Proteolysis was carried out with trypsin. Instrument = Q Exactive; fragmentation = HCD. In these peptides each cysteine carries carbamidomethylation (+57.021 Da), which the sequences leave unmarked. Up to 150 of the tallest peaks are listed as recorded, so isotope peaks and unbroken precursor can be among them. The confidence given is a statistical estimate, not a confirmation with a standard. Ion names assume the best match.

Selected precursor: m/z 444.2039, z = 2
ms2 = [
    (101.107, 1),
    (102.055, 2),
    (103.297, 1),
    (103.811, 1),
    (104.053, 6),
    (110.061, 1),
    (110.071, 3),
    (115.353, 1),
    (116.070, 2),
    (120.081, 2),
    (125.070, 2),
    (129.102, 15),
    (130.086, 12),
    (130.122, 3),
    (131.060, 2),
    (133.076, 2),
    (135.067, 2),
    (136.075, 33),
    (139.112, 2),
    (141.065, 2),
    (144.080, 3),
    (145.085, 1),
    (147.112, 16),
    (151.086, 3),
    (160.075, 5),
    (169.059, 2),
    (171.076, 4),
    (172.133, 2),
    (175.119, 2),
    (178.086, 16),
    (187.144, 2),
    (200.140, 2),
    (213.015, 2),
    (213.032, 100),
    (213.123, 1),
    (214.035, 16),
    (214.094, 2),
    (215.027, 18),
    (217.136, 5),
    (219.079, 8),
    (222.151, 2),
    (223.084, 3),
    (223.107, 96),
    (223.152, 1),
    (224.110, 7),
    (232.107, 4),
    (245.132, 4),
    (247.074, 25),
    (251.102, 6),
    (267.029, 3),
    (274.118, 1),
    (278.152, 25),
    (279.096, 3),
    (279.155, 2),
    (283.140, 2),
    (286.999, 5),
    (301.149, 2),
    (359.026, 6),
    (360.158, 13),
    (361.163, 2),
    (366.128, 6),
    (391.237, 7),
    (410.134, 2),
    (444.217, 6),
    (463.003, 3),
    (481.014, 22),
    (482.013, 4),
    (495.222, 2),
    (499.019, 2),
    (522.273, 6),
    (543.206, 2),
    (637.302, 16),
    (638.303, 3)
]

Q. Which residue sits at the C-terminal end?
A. Residue: lysine (K).

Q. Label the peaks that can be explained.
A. 223.107 is a2, 136.075 is imm(Y), 247.074 is internal DM, 278.152 is y2, 147.112 is y1, 637.302 is y5, 129.102 is y1-18, 360.158 is internal DMI, 130.086 is y1-17, 219.079 is internal DM-28, 224.110 is a2 M+1, 391.237 is y3, 251.102 is b2, 104.053 is imm(M), 522.273 is y4, 366.128 is b3, 217.136 is internal MI-28, 245.132 is internal MI, 638.303 is y5 M+1, 279.096 is internal YD, 410.134 is internal YDM, 361.163 is internal DMI M+1, 279.155 is y2 M+1, 101.107 is imm(K)

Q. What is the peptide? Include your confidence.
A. SYDMIMK, 0.98

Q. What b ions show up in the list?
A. b2 and b3.

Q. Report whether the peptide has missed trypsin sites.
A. No, none.